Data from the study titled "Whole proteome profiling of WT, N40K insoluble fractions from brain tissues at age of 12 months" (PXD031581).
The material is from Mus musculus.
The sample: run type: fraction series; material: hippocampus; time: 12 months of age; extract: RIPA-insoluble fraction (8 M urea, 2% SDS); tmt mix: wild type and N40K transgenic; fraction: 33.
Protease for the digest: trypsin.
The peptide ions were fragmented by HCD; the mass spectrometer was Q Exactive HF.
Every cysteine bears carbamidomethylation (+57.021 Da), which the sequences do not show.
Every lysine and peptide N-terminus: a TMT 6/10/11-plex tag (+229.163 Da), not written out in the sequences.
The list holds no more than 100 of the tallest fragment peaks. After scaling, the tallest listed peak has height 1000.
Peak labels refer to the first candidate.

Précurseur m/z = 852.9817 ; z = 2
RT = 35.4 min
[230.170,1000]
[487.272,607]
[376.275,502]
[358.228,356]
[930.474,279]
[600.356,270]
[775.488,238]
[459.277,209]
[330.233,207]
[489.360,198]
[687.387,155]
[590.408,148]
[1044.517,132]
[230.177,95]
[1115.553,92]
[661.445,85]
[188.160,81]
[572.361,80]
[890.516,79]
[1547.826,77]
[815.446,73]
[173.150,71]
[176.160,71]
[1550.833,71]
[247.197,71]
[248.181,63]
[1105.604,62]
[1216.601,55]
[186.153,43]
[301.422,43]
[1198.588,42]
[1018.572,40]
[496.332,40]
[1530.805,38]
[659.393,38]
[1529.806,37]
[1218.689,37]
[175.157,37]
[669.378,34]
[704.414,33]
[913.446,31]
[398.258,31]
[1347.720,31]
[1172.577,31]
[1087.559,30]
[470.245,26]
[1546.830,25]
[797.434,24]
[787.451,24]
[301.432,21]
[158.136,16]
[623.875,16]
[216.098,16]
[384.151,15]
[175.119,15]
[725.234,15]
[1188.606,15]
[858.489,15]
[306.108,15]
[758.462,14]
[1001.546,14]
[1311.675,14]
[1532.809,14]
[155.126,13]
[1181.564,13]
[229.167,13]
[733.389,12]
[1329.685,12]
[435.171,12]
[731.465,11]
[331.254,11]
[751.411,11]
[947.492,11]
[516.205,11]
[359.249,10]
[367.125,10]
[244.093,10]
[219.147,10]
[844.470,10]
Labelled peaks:
| m/z | ion |
|---|---|
| 216.10 | SQ internal |
| 230.17 | tag ion |
| 244.09 | QD internal |
| 330.23 | a1 |
| 358.23 | b1 |
| 359.25 | y1-NH3 |
| 376.28 | y1 |
| 459.28 | a2 |
| 470.25 | b2-NH3 |
| 487.27 | b2 |
| 489.36 | y2 |
| 572.36 | a3 |
| 590.41 | y3 |
| 600.36 | b3 |
| 659.39 | a4 |
| 661.45 | y4 |
| 669.38 | b4-H2O |
| 687.39 | b4 |
| 758.46 | y5-NH3 |
| 775.49 | y5 |
| 787.45 | a5 |
| 797.43 | b5-H2O |
| 815.45 | b5 |
| 844.47 | precursor-NH3(2+) |
| 890.52 | y6 |
| 913.45 | b6-NH3 |
| 930.47 | b6 |
| 1001.55 | y7-NH3 |
| 1018.57 | y7 |
| 1044.52 | b7 |
| 1087.56 | a8 |
| 1105.60 | y8 |
| 1115.55 | b8 |
| 1188.61 | a9 |
| 1198.59 | b9-H2O |
| 1216.60 | b9 |
| 1218.69 | y9 |
| 1311.68 | b10-H2O |
| 1329.69 | b10 |
| 1347.72 | y10 |
Rank 1: QELSQDNATLK, probability 0.99
Modifications: only the fixed ones; Theoretical neutral mass: 1703.9460 Da; Backbone bonds with an ion: 10 of 10; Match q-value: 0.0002; Order not shown by the fragments: none